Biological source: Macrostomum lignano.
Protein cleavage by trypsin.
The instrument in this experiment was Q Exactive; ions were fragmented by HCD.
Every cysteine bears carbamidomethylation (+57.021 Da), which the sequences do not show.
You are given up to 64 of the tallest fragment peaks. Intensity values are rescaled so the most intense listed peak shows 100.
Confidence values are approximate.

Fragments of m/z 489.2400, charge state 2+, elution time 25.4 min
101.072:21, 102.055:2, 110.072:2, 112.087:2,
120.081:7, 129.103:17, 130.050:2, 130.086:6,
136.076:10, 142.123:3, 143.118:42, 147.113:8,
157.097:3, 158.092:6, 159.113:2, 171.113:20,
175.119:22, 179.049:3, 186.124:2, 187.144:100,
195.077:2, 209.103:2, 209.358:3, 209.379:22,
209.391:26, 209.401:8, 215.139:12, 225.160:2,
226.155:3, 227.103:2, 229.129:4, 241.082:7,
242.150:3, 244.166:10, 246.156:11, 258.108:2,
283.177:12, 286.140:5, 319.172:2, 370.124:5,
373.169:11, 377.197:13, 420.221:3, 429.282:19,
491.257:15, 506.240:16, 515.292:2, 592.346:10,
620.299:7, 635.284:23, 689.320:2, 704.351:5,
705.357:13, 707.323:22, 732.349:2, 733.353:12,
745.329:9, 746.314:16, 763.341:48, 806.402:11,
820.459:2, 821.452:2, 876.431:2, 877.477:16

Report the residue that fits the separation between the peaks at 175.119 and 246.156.
A residue mass of 71.037, that of alanine (A), matches the observed gap of 71.037.

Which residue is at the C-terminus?
Arginine, symbol R.

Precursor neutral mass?
The m/z less the proton mass (1.00728), all multiplied by 2, is 976.465 Da.

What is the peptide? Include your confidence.
* TLQEEMAR: 99%

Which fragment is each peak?
175.119 = y1 | 246.156 = y2 | 377.197 = y3 | 506.240 = y4 | 635.284 = y5 | 763.341 = y6 | 876.431 = y7 | 215.139 = b2 | 158.092 = y1-NH3 | 229.129 = y2-NH3 | 745.329 = y6-H2O | 746.314 = y6-NH3 | 373.169 = y6-H2O++ | 187.144 = a2 | 242.150 = internal LQ | 258.108 = internal QE | 101.072 = imm Q | 102.055 = imm E | 112.087 = imm R-NH3